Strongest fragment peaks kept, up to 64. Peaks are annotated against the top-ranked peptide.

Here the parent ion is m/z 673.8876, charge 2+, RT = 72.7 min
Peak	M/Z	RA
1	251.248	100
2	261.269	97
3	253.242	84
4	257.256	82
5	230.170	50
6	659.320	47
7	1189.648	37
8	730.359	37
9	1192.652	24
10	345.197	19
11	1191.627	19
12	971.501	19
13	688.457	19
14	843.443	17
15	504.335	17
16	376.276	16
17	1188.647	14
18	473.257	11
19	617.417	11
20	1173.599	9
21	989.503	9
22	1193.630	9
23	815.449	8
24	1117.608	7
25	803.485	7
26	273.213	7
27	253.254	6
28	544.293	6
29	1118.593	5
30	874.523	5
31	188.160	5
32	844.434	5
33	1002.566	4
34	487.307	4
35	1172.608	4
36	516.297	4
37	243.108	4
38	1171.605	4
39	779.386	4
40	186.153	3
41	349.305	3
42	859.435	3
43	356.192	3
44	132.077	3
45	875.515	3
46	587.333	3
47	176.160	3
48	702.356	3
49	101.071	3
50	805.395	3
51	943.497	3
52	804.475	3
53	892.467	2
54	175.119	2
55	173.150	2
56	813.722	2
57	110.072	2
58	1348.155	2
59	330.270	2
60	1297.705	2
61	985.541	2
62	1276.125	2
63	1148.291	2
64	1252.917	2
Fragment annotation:
y1 +K[+229.1629]: 376.28
y2 +Q: 504.34
y3 +L: 617.42
y4 +A: 688.46
y5 +D: 803.49
y6 +A: 874.52
b1 +[+229.1629]-D: 345.20
b2 +Q: 473.26
b3 +A: 544.29
b4 +D: 659.32
b5 +A: 730.36
b6 +L: 843.44
b7 +Q: 971.50
y2-NH3: 487.31
a3: 516.30
a6: 815.45
immonium Q: 101.07
whole tag: 230.17
Call: [+229.1629]-DQADALQK[+229.1629] (99%)
Modifications: a TMT 6/10/11-plex tag on the N-terminus and a TMT 6/10/11-plex tag on K8
Monoisotopic mass: 1345.7607 Da
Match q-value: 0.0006
From protein: Centrosomal protein CEP135 (MGAL_10B079780, A0A8B6DNA3)
Position in protein: 477-484
Organism: Mytilus galloprovincialis
Measured neutral mass: 1345.761 Da
Order taken from the database: none

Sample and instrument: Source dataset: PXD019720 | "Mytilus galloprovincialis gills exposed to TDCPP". Species sampled: Mytilus galloprovincialis. Experimental condition: run type: fraction series; material: gills; mixed conditions: control, solvent control (acetone) and TDCPP 10 µg/L at 7 and 28 days; extract: high pH reversed-phase peptide fraction; fraction: fraction 3. Peptides were produced with trypsin as the protease. Which instrument? LTQ Orbitrap Elite.